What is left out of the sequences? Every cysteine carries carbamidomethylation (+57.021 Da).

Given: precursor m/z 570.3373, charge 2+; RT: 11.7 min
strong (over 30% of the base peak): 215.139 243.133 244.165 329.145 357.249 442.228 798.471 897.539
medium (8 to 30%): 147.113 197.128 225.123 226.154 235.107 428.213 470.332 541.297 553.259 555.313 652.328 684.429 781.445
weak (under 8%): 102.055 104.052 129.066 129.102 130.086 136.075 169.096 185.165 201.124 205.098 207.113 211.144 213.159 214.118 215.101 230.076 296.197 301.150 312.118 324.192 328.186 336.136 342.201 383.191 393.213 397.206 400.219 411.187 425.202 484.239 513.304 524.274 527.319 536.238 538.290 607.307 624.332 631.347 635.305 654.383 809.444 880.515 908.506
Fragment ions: 147.113: y1 | 244.165: y2 | 357.249: y3 | 470.332: y4 | 684.429: y6 | 798.471: y7 | 897.539: y8 | 243.133: b2 | 342.201: b3 | 129.102: y1-H2O | 130.086: y1-NH3 | 226.154: y2-H2O | 781.445: y7-NH3 | 880.515: y8-NH3 | 225.123: b2-H2O | 324.192: b3-H2O | 553.259: b5-H2O | 652.328: b6-H2O | 102.055: a1 | 215.139: a2 | 185.165: internal LV-CO | 211.144: internal LP | 213.159: internal LV | 214.118: internal VN | 215.101: internal DV | 230.076: internal ND | 328.186: internal DVI | 329.145: internal VND | 428.213: internal VNDV | 442.228: internal LVND
Sequence: ELVNDVILPK (confidence 0.99)
PTMs: none
Molecular formula: C52H90N12O16
Share of listed intensity explained: 78%
Bonds covered: 7 of 9
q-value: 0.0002

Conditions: The digesting enzyme was trypsin. Instrument of acquisition: Orbitrap Fusion Lumos.